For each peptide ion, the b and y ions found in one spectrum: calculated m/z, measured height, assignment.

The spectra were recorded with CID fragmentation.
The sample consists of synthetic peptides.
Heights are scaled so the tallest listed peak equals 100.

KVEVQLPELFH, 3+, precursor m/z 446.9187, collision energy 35
292.674	19	b5(2+)
321.666	100	y5(2+)
349.216	33	b6(2+)
357.213	1	b3
378.208	7	y6(2+)
397.742	2	b7(2+)
416.229	2	y3
456.282	4	b4
545.272	3	y4
584.340	51	b5
642.325	74	y5
697.424	33	b6
755.409	5	y6

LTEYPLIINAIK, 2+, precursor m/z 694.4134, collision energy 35
215.139	5	b2
344.182	8	b3
441.295	7	y8(2+)
445.277	9	y4
507.245	24	b4
522.826	6	y9(2+)
558.361	14	y5
587.348	4	y10(2+)
604.298	2	b5
637.871	4	y11(2+)
671.445	5	y6
717.382	3	b6
784.529	4	y7
830.466	6	b7
881.582	100	y8
943.550	5	b8
1044.645	23	y9
1128.630	1	b10
1173.688	21	y10
1241.714	4	b11

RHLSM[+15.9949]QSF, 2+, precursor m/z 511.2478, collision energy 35
166.086	7	y1
253.118	3	y2
294.167	9	b2
321.163	5	b5(2+)
381.177	6	y3
385.192	8	b6(2+)
407.251	12	b3
428.708	100	b7(2+)
433.197	8	y7(2+)
494.283	54	b4
615.244	7	y5
641.319	8	b5
728.328	4	y6
769.377	5	b6
856.409	2	b7

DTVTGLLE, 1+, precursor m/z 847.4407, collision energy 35
261.145	2	y2
417.198	1	b4
431.250	4	y4
474.219	3	b5
532.298	19	y5
587.304	59	b6
631.366	6	y6
700.388	100	b7

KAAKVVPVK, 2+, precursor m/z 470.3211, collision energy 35
147.113	23	y1
200.139	12	b2
221.655	3	y4(2+)
246.181	6	y2
249.674	1	b5(2+)
271.176	8	b3
299.208	6	b6(2+)
335.237	6	y6(2+)
343.234	65	y3
347.734	12	b7(2+)
370.755	17	y7(2+)
397.268	40	b8(2+)
399.271	18	b4
406.274	91	y8(2+)
442.302	47	y4
498.340	15	b5
541.371	42	y5
597.408	49	b6
669.466	21	y6
694.461	6	b7
740.503	53	y7
793.529	100	b8
811.540	99	y8

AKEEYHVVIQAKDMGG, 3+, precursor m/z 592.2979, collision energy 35
200.139	6	b2
264.101	1	y3
311.148	2	b5(2+)
329.182	3	b3
353.663	13	y7(2+)
379.677	20	b6(2+)
410.205	13	y8(2+)
429.211	49	b7(2+)
458.225	6	b4
459.739	9	y9(2+)
478.745	71	b8(2+)
507.223	22	y5
509.273	6	y10(2+)
535.287	59	b9(2+)
577.803	13	y11(2+)
578.260	44	y6
599.317	3	b10(2+)
621.288	3	b5
634.835	15	b11(2+)
659.335	21	y12(2+)
698.883	5	b12(2+)
706.319	32	y7
723.856	13	y13(2+)
756.396	13	b13(2+)
758.347	28	b6
788.377	100	y14(2+)
819.403	53	y8
821.917	18	b14(2+)
850.427	7	b15(2+)
852.425	3	y15(2+)
857.415	15	b7
918.471	34	y9
956.484	14	b8
1017.540	5	y10
1069.568	6	b9

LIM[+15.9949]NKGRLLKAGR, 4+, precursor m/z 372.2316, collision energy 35
152.092	2	y3(2+)
227.175	3	b2
232.140	2	y2
303.178	5	y3
415.239	8	b7(2+)
420.584	100	y11(3+)
431.272	3	y4
435.785	5	y8(2+)
458.278	98	y12(3+)
499.833	3	y9(2+)
528.323	1	b9(2+)
556.854	2	y10(2+)
592.371	3	b10(2+)